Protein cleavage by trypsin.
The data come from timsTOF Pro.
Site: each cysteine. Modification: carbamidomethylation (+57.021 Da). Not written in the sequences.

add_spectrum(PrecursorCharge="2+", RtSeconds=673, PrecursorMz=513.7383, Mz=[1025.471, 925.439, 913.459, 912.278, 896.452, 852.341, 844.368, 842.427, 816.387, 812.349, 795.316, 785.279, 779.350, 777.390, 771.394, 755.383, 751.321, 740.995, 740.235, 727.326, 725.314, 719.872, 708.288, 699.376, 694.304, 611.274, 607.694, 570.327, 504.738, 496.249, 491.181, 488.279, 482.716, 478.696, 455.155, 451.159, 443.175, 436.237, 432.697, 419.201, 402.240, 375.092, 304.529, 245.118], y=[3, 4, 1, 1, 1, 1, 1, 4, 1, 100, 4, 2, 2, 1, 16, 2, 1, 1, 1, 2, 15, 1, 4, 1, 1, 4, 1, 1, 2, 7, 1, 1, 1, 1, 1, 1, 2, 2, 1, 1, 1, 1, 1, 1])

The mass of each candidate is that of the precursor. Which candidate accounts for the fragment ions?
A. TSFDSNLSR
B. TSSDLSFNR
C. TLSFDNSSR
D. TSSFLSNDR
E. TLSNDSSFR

Answer: E (TLSNDSSFR). A count of matched b and y ions gives 1 for A, 2 for B, 3 for C, 1 for D and 5 for E.

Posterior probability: 99%
Assigned peaks:
y7 812.349
y6 725.314
y4 496.249
y5 611.274
y6-NH3 708.288
y8 925.439
y7-NH3 795.316
parent-H2O^2 504.738